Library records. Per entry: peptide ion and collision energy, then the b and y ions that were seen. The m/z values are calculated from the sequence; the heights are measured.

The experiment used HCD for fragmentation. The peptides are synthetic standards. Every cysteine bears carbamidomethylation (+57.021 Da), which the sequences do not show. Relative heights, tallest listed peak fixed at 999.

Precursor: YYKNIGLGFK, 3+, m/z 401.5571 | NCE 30
147.113	410	y1
232.647	30	y4^2+
285.140	50	b4^2+
294.181	230	y2
327.134	100	b2
351.203	609	y3
438.769	50	y8^2+
464.287	220	y4
520.300	50	y9^2+
521.308	999	y5
569.272	300	b4
634.392	440	y6
739.377	40	b6
876.530	50	y8

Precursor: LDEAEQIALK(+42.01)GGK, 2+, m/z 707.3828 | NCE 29
147.113	150	y1
229.118	500	b2
358.161	300	b3
429.198	200	b4
431.261	679	y4
544.345	420	y5
558.241	110	b5
615.382	999	y6
686.299	160	b6
728.466	599	y7
799.383	90	b7
856.525	480	y8
870.420	70	b8
985.568	559	y9
1056.605	400	y10
1185.647	170	y11
1300.674	140	y12

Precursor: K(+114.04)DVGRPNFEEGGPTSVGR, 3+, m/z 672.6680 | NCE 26
175.119	10	y1
232.140	20	y2
308.674	110	y6^2+
331.209	20	y3
337.185	20	y7^2+
358.172	80	b2
365.696	10	y8^2+
418.241	30	y4
430.217	20	y9^2+
441.233	20	b7^2+
457.241	70	b3
514.767	80	b8^2+
519.289	20	y5
568.273	10	y11^2+
579.289	260	b9^2+
616.341	160	y6
643.810	270	b10^2+
670.363	50	b5
672.321	999	b11^2+
673.820	40	y13^2+
700.831	160	b12^2+
730.384	290	y8
749.358	20	b13^2+
751.871	20	y14^2+
780.382	260	y15^2+
829.916	390	y16^2+
843.398	20	b15^2+
859.427	210	y9
881.459	30	b7
887.429	210	y17^2+
892.932	30	b16^2+
988.469	70	y10
1028.527	20	b8
1135.538	10	y11
1157.570	30	b9
1286.612	30	b10
1343.634	20	b11
1400.655	20	b12

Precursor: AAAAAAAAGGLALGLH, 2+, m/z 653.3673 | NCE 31
143.081	210	b2
156.077	999	y1
214.119	669	b3
269.161	130	y2
285.156	759	b4
326.182	310	y3
356.193	729	b5
427.230	639	b6
439.266	190	y4
498.267	330	b7
510.303	170	y5
511.293	60	y12^2+
569.304	100	b8
623.388	50	y6
626.326	30	b9
680.409	140	y7
683.347	30	b10
737.430	500	y8
808.468	470	y9
879.505	450	y10
950.542	380	y11
1021.579	190	y12
1092.616	40	y13

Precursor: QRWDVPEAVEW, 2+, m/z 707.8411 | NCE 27
205.097	454	y1
285.167	30	b2
334.140	212	y2
391.701	30	b6^2+
433.208	61	y3
456.222	192	b7^2+
471.246	20	b3
491.741	818	b8^2+
504.245	20	y4
541.275	242	b9^2+
586.273	262	b4
605.796	101	b10^2+
685.342	878	b5
730.341	303	y6
782.394	10	b6
829.409	20	y7
911.437	242	b7
982.474	726	b8
1081.542	999	b9
1210.585	596	b10

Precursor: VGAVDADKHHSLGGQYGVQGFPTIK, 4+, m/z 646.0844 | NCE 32
147.113	100	y1
157.097	160	b2
228.134	250	b3
229.652	30	y4^2+
260.197	80	y2
303.186	10	y5^2+
327.203	40	b4
361.245	70	y3
395.727	50	y7^2+
442.230	50	b5
445.261	20	y8^2+
458.297	569	y4
491.580	60	b15^3+
515.757	10	b10^2+
559.273	20	b11^2+
564.941	30	b17^3+
605.366	90	y5
609.316	40	y17^3+
615.815	50	b12^2+
628.294	40	b7
640.650	20	b19^3+
644.326	60	b13^2+
662.387	679	y6
672.836	100	b14^2+
690.357	10	y19^3+
736.866	999	b15^2+
752.378	30	y21^3+
756.389	30	b8
790.446	509	y7
818.397	140	b16^2+
846.908	979	b17^2+
889.514	80	y8
896.442	200	b18^2+
946.536	70	y9
960.472	30	b19^2+
988.982	30	b20^2+
1030.506	30	b10
1062.516	10	b21^2+
1109.599	20	y10
1117.538	20	b11

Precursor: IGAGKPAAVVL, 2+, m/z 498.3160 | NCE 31
132.102	180	y1
171.113	80	b2
231.170	300	y2
242.150	20	b3
299.171	10	b4
333.700	40	b8^2+
383.235	90	b9^2+
427.266	70	b5
524.319	40	b6
569.366	30	y6
595.356	80	b7
666.393	290	b8
754.482	20	y8
765.462	999	b9
825.519	40	y9
864.530	140	b10
882.541	100	y10

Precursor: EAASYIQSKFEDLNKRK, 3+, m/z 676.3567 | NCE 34
147.113	117	y1
201.087	680	b2
272.124	149	b3
273.180	32	y4^2+
303.214	170	y2
329.722	181	y5^2+
359.156	53	b4
387.235	85	y6^2+
431.309	138	y3
451.756	32	y7^2+
522.219	21	b5
525.291	213	y8^2+
545.352	266	y4
563.282	42	b10^2+
589.338	223	y9^2+
632.854	797	y10^2+
658.436	542	y5
696.883	638	y11^2+
753.425	999	y12^2+
773.463	383	y6
834.957	542	y13^2+
878.473	627	y14^2+
902.505	393	y7
913.992	531	y15^2+
940.979	32	b16^2+
949.510	117	y16^2+
1049.574	786	y8
1177.669	202	y9
1264.701	425	y10
1392.759	191	y11
1505.844	21	y12

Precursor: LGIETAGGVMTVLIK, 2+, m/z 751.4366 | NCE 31
147.113	200	y1
171.113	180	b2
260.197	160	y2
284.197	300	b3
373.281	210	y3
413.239	190	b4
472.349	80	y4
514.287	60	b5
573.397	130	y5
585.324	60	b6
642.346	20	b7
694.895	20	y14^2+
699.367	60	b8
704.438	260	y6
803.506	100	y7
860.527	240	y8
917.549	999	y9
988.586	629	y10
1030.524	20	b11
1089.634	729	y11
1129.592	20	b12
1218.676	400	y12
1242.676	20	b13
1331.760	20	y13
1388.782	30	y14

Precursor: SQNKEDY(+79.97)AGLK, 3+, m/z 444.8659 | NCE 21
147.113	20	y1
216.098	170	b2
294.143	20	b5^2+
317.218	50	y3
351.656	20	b6^2+
373.660	20	y6^2+
388.255	50	y4
438.181	10	y7^2+
473.171	30	b7^2+
502.228	60	y8^2+
559.250	999	y9^2+
623.279	40	y10^2+
631.285	50	y5
702.305	10	b6
746.312	40	y6
875.355	30	y7
1073.394	10	b9

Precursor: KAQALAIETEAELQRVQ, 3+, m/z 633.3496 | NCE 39
147.076	729	y1
200.139	150	b2
328.198	130	b3
399.235	240	b4
402.246	240	y3
512.319	390	b5
530.305	549	y4
583.356	999	b6
643.389	579	y5
696.440	589	b7
772.431	509	y6
825.483	370	b8
843.468	539	y7
926.531	110	b9
972.511	190	y8
1055.573	60	b10
1073.559	200	y9